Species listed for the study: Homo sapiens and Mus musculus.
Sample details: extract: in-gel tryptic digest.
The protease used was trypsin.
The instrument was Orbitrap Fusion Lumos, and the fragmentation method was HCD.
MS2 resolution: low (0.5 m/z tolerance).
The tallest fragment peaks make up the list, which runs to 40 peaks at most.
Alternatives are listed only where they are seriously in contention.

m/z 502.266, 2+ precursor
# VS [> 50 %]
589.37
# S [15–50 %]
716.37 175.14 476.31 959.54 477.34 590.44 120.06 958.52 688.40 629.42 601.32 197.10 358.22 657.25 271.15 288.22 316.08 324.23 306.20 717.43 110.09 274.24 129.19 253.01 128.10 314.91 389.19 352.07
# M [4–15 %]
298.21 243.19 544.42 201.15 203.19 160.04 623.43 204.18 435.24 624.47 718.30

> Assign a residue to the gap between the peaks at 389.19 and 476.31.
The spacing comes out at 87.12. That corresponds to serine (S), residue mass 87.03.

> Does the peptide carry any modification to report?
Yes, the peptide bears N-ethylmaleimide on C1.

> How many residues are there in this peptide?
Residues: 8.

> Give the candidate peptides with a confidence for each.
C[Nethylmaleimide]SVLSTLR (confident)

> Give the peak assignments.
175.14: y1 +R; 288.22: y2 +L; 389.19: y3 +T; 476.31: y4 +S; 589.37: y5 +L; 688.40: y6 +V; 316.08: b2 +C[Nethylmaleimide]S; 716.37: b6; 271.15: y2-NH3; 201.15: a1; 590.44: y5 isotope; 717.43: b6 isotope

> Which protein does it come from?
Putative GTP-binding protein 6 (GTPBP6, O43824, Homo sapiens), residues 394 to 401.